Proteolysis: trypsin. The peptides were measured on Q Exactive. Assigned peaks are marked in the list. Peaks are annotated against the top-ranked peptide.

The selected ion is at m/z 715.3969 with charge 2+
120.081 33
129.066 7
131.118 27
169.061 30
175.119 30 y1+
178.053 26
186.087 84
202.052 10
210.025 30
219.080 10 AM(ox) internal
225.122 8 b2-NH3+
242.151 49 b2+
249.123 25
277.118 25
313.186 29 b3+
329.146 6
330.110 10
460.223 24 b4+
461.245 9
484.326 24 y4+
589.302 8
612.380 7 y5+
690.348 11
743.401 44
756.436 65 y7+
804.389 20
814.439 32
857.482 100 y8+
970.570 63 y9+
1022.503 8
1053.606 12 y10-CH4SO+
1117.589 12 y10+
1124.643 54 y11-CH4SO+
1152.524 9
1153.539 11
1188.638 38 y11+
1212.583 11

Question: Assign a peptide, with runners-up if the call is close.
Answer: IQAM(ox)ITGSQPLVR [almost certain]